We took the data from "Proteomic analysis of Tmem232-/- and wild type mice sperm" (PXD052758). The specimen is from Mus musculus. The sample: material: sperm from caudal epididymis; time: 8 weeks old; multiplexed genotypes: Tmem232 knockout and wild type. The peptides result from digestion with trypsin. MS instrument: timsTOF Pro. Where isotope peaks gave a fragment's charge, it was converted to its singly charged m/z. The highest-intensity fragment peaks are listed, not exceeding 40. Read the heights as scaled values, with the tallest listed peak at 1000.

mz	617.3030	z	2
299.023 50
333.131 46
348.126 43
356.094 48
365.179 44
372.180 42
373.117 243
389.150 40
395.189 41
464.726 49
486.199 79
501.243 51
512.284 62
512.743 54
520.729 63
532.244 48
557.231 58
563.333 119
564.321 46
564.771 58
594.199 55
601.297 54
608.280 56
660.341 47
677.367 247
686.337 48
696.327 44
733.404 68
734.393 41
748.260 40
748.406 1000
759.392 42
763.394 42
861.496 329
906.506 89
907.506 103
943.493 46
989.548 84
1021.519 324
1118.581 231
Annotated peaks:
  563.333 y4
  677.367 y5
  748.406 y6
  861.496 y7
  1021.519 y8
  1118.581 y9
  373.117 b3
  486.199 b4
  557.231 b5
  660.341 y5-NH3
Proposed peptides:
1. DPC(+57.02)IANPYRK	very high
PTMs: carbamidomethylation on C3
Precursor error: -4.7 ppm
Matched intensity: 63%
Backbone bonds with an ion: 6 of 9
Protein's organism: Mus musculus
Precursor neutral mass: 1232.591 Da
Residues the ladder does not order: P7-K10